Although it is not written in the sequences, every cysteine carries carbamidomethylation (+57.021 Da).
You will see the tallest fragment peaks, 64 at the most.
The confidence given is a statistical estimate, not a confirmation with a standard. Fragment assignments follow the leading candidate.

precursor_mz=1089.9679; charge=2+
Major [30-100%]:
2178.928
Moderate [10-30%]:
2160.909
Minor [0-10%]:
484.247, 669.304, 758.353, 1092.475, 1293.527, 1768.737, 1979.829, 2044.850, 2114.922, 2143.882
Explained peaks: 484.25 is y4 | 1293.53 is y11 | 1768.74 is y15 | 1979.83 is y17 +PN | 2178.93 is parent
Interpretation: QAPNPSYQPM(+15.99)CGYNAPPDR
Assignment confidence: very likely, 90%
Alternatives: -
Modifications: oxidation on M10 | Chemical formula: C92H135N27O31S2 | Calculated mass: 2177.9259 Da | Bonds covered: 4 of 18 | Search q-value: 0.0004 | Protein match: Extracellular matrix protein 1-like (LOC113061992, A0A6P6LV18) | Position in protein: 143-161 | Measured neutral mass: 2177.921 Da

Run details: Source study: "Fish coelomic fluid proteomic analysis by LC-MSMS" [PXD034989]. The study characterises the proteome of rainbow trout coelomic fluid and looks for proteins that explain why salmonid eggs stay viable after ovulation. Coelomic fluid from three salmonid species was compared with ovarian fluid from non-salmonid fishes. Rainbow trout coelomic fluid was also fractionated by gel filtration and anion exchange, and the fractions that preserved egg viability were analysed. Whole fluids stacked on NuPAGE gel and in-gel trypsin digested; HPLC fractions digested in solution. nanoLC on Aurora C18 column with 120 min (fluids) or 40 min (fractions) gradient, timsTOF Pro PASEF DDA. Cleaved with trypsin. The experiment used timsTOF Pro as its mass spectrometer.